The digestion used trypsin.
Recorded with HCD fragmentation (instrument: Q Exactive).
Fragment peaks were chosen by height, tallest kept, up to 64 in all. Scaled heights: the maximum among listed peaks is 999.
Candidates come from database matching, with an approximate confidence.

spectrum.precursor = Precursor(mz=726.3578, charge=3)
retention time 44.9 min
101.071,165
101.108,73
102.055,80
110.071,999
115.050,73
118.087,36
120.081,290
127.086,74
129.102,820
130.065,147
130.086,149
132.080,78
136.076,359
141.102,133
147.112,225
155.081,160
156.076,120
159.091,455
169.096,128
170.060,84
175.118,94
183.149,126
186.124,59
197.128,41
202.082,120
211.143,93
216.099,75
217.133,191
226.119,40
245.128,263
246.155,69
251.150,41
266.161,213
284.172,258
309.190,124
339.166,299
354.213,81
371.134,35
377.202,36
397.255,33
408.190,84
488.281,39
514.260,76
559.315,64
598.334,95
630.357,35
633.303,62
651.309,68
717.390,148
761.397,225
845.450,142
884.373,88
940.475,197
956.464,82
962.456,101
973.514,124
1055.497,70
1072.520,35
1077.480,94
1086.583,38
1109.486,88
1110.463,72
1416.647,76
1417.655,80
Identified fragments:
101.07: Imm-Q
101.11: a1
102.06: Imm-E
110.07: Imm-H
120.08: Imm-F
129.10: y1-H2O
130.09: y1-NH3
136.08: Imm-Y
147.11: y1
169.10: b2-NH3
186.12: b2
217.13: b5-H2O^2
226.12: internal-GPA
266.16: y2-H2O
284.17: y2
354.21: b4
397.26: y3
408.19: internal-PFY
598.33: b6
651.31: y12-H2O^2
761.40: b7
940.48: y9
Top candidate: KGPAPFYPLEDGTAGEQLHK and a sodium ion in place of a proton (+21.982 Da), position not fixed by the fragments (prob. 40%)
Neutral mass: 2176.052 Da